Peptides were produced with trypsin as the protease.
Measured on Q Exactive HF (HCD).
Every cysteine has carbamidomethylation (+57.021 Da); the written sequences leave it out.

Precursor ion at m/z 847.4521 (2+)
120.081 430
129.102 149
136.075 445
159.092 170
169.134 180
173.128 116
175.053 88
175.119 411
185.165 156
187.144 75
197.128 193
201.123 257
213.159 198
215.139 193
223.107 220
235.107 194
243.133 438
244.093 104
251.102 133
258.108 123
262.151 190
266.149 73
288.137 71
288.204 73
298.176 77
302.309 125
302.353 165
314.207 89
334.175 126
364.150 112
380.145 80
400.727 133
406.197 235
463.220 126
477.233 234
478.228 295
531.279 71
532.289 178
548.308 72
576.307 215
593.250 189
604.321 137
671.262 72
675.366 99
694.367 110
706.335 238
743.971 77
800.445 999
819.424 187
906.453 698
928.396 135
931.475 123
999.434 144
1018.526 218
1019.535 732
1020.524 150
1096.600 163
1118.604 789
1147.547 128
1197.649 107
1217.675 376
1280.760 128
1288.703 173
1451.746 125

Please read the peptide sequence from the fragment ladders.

With m/z 847.4521 and charge 2+, the precursor has a neutral mass of 1692.890 Da.

y series | from C-terminus | start H2O + H+ (19.018):
y1 175.119: +156.101 = R
y2 262.151: +87.032 = S
y4 478.228: +216.077 = a mass that would fit D + T, or E + S
y5 593.250: +115.022 = D
y6 706.335: +113.085 = L/I
y7 819.424: +113.089 = L/I
y8 906.453: +87.029 = S
y9 1019.535: +113.082 = L/I
y10 1118.604: +99.069 = V
y11 1217.675: +99.071 = V
y12 1288.703: +71.028 = A
Step from the final y ion to the whole peptide (MH+): 405.19 = an open gap

From a start of one proton (1.007), the b ions read from the N-terminal end:
b2 243.133: +242.126 = a mass that would fit E + L/I, or K + N
b3 406.197: +163.064 = Y
b4 477.233: +71.036 = A
b5 576.307: +99.074 = V
b6 675.366: +99.059 = V

Result: <242.126>YAVVLSLLD<216.077>SR, incomplete where a mass is shown. Mass does not tell L from I, so L stands for either.

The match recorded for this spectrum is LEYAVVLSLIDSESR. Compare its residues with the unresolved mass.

242.126 Da is LE, whose residues add up to 242.127.
216.077 Da is SE, whose residues add up to 216.075.
The whole peptide comes to 1692.893 Da, against 1692.890 measured.

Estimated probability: 0.99
Peak labels: imm. Y = 136.075, internal LS-CO = 173.128, y1 = 175.119, internal VL-CO = 185.165, internal LS = 201.123, internal VL = 213.159, a2 = 215.139, internal YA = 235.107, b2 = 243.133, y2 = 262.151, internal LSL = 314.207, internal YAV = 334.175, internal EYA = 364.150, b3 = 406.197, internal EYAV = 463.220, b4 = 477.233, y4 = 478.228, a5 = 548.308, b5 = 576.307, y5 = 593.250, b6 = 675.366, y6 = 706.335, y7 = 819.424, y8 = 906.453, y9 = 1019.535, y10 = 1118.604, y11 = 1217.675, y12 = 1288.703